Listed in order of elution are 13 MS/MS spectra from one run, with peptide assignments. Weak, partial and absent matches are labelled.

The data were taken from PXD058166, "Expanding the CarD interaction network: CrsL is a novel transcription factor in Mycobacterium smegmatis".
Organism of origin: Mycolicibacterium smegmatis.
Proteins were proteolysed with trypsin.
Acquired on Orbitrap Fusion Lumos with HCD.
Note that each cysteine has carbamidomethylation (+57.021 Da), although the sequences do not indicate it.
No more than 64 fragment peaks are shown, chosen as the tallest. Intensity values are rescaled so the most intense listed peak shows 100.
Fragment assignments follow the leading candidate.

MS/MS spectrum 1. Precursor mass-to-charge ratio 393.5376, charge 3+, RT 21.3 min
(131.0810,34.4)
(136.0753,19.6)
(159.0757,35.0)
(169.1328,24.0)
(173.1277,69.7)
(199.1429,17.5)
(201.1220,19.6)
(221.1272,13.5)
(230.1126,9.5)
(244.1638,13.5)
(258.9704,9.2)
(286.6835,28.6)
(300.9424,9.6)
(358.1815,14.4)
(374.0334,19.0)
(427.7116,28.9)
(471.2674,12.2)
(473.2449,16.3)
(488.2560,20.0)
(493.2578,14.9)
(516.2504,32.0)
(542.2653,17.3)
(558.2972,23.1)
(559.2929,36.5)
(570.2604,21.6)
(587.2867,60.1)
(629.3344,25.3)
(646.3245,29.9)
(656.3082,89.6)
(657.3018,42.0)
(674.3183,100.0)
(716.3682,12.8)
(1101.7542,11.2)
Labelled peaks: 427.71 y7²⁺, 488.26 b4, 559.29 b5, 674.32 b6, 542.27 b5-NH3, 656.31 b6-H2O, 136.08 imm. Y
Rank 1: NPLYADAMKR
Certainty: 80%
Close rivals: anything else, 20%

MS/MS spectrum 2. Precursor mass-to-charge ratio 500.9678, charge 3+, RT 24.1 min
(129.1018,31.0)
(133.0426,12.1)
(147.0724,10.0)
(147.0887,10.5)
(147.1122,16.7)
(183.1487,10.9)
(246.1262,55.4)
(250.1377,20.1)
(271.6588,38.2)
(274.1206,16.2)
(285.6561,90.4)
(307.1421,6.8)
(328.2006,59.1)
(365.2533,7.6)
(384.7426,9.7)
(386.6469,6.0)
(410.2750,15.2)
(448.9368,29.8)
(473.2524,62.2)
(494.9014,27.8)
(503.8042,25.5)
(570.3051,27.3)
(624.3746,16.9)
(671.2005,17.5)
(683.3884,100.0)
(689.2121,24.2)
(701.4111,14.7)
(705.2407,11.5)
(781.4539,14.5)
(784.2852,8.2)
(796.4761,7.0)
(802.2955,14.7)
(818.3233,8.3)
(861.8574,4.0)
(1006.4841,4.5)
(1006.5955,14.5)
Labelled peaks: 147.11 y1, 781.45 y8, 1006.60 y10, 503.80 y10²⁺, 624.37 y13²⁺, 448.94 y14³⁺, 701.41 y15²⁺, 129.10 a2
Rank 1: VGPAAVPKGPLPQAAK
Certainty: 90%
Close rivals: none
Modified residues: none; Elemental formula: C69H117N19O18; Bonds covered: 6 of 15; From protein: Conserved transmembrane protein (MSMEI_4186, I7FPJ5); Protein positions: 224-239

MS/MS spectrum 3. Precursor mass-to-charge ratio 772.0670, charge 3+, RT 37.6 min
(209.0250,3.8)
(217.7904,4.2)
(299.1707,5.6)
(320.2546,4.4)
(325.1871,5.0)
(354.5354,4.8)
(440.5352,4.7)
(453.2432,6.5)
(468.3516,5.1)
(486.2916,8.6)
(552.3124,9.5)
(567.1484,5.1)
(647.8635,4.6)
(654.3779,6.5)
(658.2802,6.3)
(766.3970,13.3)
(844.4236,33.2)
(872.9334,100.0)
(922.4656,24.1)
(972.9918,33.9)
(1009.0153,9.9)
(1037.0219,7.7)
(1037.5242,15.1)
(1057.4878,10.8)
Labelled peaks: 844.42 y16²⁺, 872.93 y17²⁺, 922.47 y18²⁺, 972.99 y19²⁺, 1037.02 y21²⁺, 299.17 b4, 453.24 b6-H2O, 552.31 b7-H2O, 1037.52 y21²⁺ 13C
Rank 1: LGAGATVGPGSLVMRGDEVPSSTR
Certainty: 90%
Close rivals: none
Modified residues: none; Elemental formula: C96H164N30O34S; Bonds covered: 6 of 23; From protein: Non-ribosomal peptide synthase (MSMEI_5978, I7GFG5); Protein positions: 1256-1279

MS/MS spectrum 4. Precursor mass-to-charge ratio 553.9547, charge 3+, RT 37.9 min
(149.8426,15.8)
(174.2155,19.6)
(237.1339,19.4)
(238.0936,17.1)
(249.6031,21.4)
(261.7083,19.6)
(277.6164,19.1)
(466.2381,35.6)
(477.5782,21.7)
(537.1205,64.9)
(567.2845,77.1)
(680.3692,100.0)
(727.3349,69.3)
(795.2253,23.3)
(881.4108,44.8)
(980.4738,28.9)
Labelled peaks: 466.24 y3, 567.28 y4, 680.37 y5, 237.13 b2, 727.33 b6, 881.41 b8, 980.47 b9
Rank 1: HVVFDEPGVLTYQR
Certainty: 90%
Close rivals: none
Modified residues: none; Elemental formula: C76H114N20O22; Bonds covered: 6 of 13

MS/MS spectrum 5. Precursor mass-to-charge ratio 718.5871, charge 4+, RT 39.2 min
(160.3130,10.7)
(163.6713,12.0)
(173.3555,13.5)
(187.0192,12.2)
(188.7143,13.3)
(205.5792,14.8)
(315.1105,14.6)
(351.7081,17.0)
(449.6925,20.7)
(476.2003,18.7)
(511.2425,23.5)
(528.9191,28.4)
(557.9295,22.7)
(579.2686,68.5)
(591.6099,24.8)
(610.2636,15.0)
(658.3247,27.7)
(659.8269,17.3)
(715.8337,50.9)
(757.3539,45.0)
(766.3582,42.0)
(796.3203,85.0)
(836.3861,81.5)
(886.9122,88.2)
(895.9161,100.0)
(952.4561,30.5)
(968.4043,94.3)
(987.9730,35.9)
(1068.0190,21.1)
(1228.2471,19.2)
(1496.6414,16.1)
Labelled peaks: 579.27 y4, 796.32 y6, 968.40 y8, 658.32 b11²⁺, 715.83 b12²⁺, 766.36 b13²⁺, 511.24 b13³⁺, 895.92 b16²⁺, 952.46 b17²⁺, 987.97 b18²⁺, 757.35 b13-H2O²⁺, 836.39 b15-H2O²⁺, 886.91 b16-H2O²⁺, 315.11 internal GCP
Rank 1: RVNVERTEEAMDTASTIATGCPFCR
Certainty: 90%
Close rivals: none
Modified residues: only the fixed ones; Elemental formula: C116H191N37O42S3; Bonds covered: 8 of 24; From protein: Iron-sulfur-binding reductase (MSMEI_0673, I7FE09); Protein positions: 689-713

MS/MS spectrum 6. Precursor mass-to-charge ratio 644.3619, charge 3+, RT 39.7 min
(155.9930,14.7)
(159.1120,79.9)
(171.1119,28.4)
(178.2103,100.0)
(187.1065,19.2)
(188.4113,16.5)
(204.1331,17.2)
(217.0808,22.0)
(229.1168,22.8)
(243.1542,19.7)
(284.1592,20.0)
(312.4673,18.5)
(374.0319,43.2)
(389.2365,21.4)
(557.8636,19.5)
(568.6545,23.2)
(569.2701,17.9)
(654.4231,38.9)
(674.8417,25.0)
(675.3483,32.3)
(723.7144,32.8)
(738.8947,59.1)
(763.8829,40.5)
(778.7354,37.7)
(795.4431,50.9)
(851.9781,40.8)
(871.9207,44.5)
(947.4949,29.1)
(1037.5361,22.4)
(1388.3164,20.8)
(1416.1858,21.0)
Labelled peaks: 654.42 y6, 738.89 y13²⁺, 795.44 y14²⁺, 851.98 y15²⁺, 229.12 b2
Rank 1: DLLLEHRDPSTPVIIGR
Certainty: 90%
Close rivals: none
Modified residues: none; Elemental formula: C85H143N25O26; Bonds covered: 4 of 16; From protein: Cobalamin biosynthesis protein cobIJ (MSMEG_3873, A0QZ26); Protein positions: 425-441

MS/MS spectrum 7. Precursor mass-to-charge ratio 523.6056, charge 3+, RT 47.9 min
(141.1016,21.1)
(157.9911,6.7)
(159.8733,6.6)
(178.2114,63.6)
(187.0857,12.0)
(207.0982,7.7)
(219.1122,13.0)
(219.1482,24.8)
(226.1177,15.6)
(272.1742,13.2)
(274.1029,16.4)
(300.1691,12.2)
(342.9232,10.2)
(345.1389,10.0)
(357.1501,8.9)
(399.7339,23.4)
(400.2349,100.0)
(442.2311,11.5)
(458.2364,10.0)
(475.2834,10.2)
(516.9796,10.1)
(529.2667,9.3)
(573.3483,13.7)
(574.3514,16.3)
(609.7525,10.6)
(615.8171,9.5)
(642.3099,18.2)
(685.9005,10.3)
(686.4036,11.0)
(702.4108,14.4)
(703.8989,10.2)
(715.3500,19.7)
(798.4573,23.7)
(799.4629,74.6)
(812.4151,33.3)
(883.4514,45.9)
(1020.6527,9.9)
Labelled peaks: 642.31 y5, 812.42 y7, 883.45 y8, 442.23 y8²⁺, 300.17 b2, 272.17 a2
Rank 1: LWSDALAGICAHVR
Certainty: 90%
Close rivals: none
Modified residues: only the fixed ones; Elemental formula: C69H109N21O19S; Bonds covered: 4 of 13

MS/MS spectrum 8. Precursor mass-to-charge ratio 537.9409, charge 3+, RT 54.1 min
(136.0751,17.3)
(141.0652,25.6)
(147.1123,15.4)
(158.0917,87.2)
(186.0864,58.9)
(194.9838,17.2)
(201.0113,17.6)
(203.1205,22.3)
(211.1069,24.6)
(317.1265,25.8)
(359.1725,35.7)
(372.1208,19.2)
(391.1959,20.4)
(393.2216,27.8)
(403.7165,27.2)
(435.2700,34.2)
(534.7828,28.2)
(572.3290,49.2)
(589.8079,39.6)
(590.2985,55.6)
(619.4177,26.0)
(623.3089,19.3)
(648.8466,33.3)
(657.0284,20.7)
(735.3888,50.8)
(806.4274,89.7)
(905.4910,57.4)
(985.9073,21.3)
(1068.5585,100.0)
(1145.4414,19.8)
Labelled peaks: 435.27 y3, 572.33 y4, 735.39 y5, 806.43 y6, 403.72 y6²⁺, 905.49 y7, 1068.56 y8, 534.78 y8²⁺, 186.09 b2, 317.13 b3, 590.30 y9-NH3²⁺, 158.09 a2, 359.17 internal MVQ, 391.20 internal VQY, 136.08 imm. Y
Rank 1: NAMVQYVAYHLFR
Certainty: 99%
Close rivals: none
Modified residues: none; Elemental formula: C75H110N20O18S; Bonds covered: 8 of 12; From protein: Flavin-binding monooxygenase (MSMEI_1992, I7FI54); Protein positions: 248-260

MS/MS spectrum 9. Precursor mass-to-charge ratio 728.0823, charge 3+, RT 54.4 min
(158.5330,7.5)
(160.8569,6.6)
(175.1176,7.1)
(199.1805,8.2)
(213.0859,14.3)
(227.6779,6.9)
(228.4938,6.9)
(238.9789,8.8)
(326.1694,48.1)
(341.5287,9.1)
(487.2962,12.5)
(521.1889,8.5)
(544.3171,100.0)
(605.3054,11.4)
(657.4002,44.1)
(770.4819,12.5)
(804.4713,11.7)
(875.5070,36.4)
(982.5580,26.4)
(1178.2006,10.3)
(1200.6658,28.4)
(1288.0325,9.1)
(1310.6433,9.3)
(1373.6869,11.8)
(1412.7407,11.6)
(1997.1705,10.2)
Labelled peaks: 175.12 y1, 487.30 y5, 544.32 y6, 657.40 y7, 770.48 y8, 982.56 y10, 804.47 b7, 875.51 b8, 1200.67 b11, 1412.74 b13, 199.18 a2, 213.09 internal DP, 326.17 internal PLD
Rank 1: LLQQLHAAPLDPDLLGAAVAR
Certainty: 90%
Close rivals: none
Modified residues: none; Elemental formula: C98H164N28O28; Bonds covered: 8 of 20; From protein: Uncharacterized oxidoreductase MSMEG_1603/MSMEI_1564 (MSMEG_1603, A0QSU4); Protein positions: 109-129

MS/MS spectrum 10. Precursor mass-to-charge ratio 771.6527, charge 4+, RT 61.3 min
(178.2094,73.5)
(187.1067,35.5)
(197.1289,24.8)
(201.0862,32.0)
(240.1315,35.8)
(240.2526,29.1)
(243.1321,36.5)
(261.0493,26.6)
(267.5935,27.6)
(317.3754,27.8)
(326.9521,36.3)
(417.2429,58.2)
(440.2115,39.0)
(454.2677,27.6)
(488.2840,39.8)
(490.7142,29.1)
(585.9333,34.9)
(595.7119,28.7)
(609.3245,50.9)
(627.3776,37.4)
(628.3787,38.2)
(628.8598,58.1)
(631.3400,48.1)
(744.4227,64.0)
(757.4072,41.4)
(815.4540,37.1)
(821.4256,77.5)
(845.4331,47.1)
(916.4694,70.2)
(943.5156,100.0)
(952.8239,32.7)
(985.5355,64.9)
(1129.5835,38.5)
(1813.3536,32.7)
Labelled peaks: 417.24 y4, 488.28 y5, 845.43 y8, 916.47 y9, 1129.58 y12, 201.09 b2, 440.21 b5, 240.13 internal PAA, 454.27 internal PVEK
Rank 1: AEPAAPAPVEKPTAAPVDEIAAAAEEVAAQAK
Certainty: 60%
Close rivals: anything else, 40%

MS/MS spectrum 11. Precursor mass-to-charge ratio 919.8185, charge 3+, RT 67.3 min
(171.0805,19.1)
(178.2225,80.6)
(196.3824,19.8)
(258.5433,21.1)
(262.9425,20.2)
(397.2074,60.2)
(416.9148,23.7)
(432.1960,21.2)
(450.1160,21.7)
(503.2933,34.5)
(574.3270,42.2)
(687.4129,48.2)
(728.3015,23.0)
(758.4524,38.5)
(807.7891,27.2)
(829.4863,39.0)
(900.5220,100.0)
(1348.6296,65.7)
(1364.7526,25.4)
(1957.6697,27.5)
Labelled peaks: 503.29 y4, 574.33 y5, 687.41 y6, 758.45 y7, 829.49 y8, 900.52 y9, 1348.63 b11, 397.21 internal PLAD
Rank 1: LIEDYERESNVPLADIAAALAVQTR
Certainty: 90%
Close rivals: none
Modified residues: none; Elemental formula: C120H197N33O41; Bonds covered: 7 of 24; From protein: ATP-dependent RNA helicase DeaD (deaD, A0R2A4); Protein positions: 421-445

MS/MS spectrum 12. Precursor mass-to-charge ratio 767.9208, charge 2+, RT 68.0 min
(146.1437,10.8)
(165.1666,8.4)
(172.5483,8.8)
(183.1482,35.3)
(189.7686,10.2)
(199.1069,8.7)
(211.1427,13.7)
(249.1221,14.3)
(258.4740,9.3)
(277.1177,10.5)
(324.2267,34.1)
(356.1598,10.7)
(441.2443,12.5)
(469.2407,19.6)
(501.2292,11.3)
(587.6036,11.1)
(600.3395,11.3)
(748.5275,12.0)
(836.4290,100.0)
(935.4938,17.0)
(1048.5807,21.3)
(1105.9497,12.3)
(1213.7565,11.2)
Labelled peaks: 836.43 y8, 935.49 y9, 1048.58 y10, 277.12 b2, 600.34 b5, 356.16 b3-H2O, 469.24 b4-H2O, 249.12 a2, 183.15 internal PI-CO, 199.11 internal PT, 211.14 internal PI, 324.23 internal PIL
Rank 1: EFPILVPTGVGFMK
Certainty: 90%
Close rivals: none
Modified residues: none; Elemental formula: C74H115N15O18S; Bonds covered: 4 of 13

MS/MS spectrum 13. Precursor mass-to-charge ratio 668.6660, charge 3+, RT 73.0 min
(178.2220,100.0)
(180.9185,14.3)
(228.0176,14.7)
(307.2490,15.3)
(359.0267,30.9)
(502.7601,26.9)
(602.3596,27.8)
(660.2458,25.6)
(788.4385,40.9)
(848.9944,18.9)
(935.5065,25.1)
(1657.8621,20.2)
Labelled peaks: 602.36 y5, 788.44 y6, 935.51 y7, 660.25 b7
Rank 1: TADAEGDPLQAFWTQVVR
Certainty: 60%
Close rivals: anything else, 40%